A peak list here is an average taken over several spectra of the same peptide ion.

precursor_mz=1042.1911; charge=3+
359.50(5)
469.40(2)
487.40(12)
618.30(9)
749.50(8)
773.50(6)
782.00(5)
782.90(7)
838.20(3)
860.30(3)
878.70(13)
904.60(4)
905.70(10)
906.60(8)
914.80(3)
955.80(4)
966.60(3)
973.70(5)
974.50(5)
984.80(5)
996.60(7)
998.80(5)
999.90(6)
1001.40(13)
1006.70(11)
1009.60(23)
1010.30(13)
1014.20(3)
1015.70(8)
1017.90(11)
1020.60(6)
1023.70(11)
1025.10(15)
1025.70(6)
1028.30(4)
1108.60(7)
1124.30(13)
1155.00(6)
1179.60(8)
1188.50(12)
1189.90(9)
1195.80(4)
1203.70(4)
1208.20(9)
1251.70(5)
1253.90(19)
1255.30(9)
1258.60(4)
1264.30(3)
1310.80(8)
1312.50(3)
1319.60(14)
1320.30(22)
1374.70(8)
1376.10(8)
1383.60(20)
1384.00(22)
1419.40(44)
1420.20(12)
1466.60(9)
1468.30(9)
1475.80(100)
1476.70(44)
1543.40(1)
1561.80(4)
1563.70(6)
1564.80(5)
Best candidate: DLANALDTSHGVGAQLPLTAAVMEMMQALR
Chance of being right: 0.99
PTMs: none | Calculated mass: 3123.5515 Da | Protein: 2-hydroxy-3-oxopropionate reductase (garR, P0ABQ2) | Location: 239-268
Labelled peaks: [(1475.80, "b29++"), (1419.40, "b28++"), (1009.60, "y8"), (1384.00, "b27++"), (1319.60, "b26++"), (1124.30, "b23++"), (878.70, "y7 or b18-H2O++"), (487.40, "y4"), (1188.50, "b24++"), (1006.70, "y19-H2O++"), (1255.30, "y24-H2O++"), (618.30, "y5"), (1310.80, "b26-H2O++"), (1179.60, "y10"), (749.50, "y6"), (1015.70, "y19++"), (1108.60, "y9"), (1020.60, "b10-H2O"), (1563.70, "b16"), (773.50, "b16-H2O++"), (973.70, "b20++"), (1564.80, "b16 iso1"), (359.50, "y3"), (1251.70, "b13"), (1561.80, "y14"), (838.20, "y15++"), (1264.30, "y24++"), (469.40, "y4-H2O")]

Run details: Taxon: Escherichia coli. Fragmentation technique: CID. Fragment masses are of low resolution, good to about 0.5 m/z.